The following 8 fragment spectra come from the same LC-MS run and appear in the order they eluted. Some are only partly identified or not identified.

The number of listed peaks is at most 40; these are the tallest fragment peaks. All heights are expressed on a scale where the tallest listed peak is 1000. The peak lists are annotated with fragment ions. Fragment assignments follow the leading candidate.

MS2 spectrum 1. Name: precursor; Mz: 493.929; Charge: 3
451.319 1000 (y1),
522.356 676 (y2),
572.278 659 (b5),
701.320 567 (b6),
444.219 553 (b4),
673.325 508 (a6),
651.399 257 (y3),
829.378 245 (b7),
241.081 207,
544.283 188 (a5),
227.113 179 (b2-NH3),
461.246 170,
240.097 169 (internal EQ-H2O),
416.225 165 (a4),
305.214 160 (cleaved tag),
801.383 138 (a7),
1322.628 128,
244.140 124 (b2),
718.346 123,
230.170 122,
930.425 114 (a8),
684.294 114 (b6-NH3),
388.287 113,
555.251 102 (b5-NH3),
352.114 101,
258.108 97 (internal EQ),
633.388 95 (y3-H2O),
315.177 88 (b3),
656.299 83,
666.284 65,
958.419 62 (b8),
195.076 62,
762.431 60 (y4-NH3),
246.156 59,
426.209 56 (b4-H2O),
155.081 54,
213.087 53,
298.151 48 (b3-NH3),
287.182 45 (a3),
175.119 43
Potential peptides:
1) SRAEQEQEAK(+304.21), high
Explained intensity: 82% | Species: Mus musculus

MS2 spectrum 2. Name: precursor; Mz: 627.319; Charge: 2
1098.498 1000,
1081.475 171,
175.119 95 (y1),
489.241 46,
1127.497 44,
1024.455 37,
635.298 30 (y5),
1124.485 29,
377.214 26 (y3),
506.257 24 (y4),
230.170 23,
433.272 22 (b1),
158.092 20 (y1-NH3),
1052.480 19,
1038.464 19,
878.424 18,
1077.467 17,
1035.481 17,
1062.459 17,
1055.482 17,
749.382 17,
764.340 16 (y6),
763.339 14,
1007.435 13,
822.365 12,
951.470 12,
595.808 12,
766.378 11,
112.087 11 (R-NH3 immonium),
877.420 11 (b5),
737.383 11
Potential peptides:
1) (+304.21)-QGEEETTR, fairly high
Explained intensity: 14% | Species: Mus musculus

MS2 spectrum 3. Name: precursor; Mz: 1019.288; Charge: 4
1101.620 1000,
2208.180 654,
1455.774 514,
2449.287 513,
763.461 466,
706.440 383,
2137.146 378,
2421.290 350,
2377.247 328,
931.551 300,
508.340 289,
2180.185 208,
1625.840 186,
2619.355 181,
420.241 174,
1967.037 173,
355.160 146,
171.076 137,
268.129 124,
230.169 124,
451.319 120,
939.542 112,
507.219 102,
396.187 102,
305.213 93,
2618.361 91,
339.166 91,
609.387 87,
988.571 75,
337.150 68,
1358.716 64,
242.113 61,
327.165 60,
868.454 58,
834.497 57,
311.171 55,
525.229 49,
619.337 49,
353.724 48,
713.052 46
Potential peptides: no confident match

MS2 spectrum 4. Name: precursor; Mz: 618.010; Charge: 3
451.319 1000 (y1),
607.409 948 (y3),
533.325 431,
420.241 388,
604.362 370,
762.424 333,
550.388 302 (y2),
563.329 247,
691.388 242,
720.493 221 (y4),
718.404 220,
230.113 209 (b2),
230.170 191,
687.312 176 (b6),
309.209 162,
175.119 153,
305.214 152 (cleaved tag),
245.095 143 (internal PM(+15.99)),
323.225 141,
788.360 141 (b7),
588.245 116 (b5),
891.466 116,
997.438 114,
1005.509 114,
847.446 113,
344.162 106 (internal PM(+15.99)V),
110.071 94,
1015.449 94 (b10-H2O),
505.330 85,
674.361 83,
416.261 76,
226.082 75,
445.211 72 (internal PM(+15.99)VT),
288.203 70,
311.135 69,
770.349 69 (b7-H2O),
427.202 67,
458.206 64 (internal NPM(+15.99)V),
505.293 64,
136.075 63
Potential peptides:
1) TQNPM(+15.99)VTGTSVLGVK(+304.21), medium
2) TQNP(+15.99)MVTGTSVLGVK(+304.21), very low
The doubt is over which residue is modified.
Species: Mus musculus

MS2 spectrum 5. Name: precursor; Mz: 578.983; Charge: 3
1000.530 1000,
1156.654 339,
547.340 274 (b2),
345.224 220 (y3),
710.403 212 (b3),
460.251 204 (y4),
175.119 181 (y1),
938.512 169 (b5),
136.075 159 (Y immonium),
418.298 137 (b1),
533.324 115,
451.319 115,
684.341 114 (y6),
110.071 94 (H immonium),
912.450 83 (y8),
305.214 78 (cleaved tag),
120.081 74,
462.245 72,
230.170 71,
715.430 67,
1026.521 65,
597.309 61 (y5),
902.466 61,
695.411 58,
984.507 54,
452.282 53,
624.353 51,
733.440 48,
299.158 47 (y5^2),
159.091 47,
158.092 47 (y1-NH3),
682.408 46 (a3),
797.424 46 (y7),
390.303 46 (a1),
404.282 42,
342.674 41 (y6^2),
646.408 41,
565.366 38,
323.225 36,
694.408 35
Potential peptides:
1) (+304.21)-IEYLDLSHN(+0.98)GLR, high
Explained intensity: 48% | Species: Mus musculus

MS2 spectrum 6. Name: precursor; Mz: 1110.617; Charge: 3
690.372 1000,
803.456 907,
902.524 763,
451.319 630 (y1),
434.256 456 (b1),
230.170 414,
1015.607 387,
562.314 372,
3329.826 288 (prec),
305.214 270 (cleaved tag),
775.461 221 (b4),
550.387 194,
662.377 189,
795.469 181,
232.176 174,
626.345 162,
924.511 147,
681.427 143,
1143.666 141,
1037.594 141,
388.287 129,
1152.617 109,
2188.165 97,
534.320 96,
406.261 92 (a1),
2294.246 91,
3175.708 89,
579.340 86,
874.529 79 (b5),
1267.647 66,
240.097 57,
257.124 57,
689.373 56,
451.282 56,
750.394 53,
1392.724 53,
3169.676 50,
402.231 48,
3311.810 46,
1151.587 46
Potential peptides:
1) (+304.21)-ELVEVREALSC(+57.02)AILQRDVLQTEK(+304.21) and a sodium ion in place of a proton (+21.982 Da), position not fixed by the fragments, low

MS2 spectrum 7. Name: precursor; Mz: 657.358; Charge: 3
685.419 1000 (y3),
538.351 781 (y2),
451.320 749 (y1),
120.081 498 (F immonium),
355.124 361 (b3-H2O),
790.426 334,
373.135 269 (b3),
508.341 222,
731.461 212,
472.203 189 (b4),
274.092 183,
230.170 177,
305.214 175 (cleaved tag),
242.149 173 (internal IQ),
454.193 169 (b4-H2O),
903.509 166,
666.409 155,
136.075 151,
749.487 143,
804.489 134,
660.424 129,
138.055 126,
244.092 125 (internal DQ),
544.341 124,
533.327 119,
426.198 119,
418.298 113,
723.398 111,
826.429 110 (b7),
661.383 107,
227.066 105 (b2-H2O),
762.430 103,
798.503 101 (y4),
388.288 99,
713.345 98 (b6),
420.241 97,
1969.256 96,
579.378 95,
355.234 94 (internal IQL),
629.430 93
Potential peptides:
1) EDQVIQLMNTIFSK(+304.21), high
Explained intensity: 59% | Species: Mus musculus

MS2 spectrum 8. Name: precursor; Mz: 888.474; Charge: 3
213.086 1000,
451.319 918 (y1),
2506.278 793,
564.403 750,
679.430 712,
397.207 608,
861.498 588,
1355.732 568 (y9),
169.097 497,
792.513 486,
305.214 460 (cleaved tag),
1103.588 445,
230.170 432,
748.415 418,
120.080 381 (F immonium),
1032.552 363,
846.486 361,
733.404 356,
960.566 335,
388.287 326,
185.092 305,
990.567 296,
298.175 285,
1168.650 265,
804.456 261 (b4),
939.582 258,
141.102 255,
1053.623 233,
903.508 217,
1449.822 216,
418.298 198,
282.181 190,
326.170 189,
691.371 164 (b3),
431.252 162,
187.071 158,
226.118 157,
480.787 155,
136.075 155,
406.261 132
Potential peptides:
1) (+304.21)-WEALFEEVPELLTEAEK(+304.21) and a sodium ion in place of a proton (+21.982 Da), position not fixed by the fragments, low

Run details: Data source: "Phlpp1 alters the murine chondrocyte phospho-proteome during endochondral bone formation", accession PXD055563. Organism of origin: Mus musculus. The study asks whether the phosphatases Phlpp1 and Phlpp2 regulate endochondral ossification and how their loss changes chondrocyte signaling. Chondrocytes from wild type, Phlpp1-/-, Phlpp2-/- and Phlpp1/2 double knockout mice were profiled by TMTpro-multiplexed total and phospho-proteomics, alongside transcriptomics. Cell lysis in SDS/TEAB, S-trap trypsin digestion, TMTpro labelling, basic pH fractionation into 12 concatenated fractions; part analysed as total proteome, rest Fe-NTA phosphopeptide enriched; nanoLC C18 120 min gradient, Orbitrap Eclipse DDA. Conditions of this sample: material: chondrocytes; extract: total protein (unenriched); fraction: 02. Enzymatic digestion was performed using trypsin.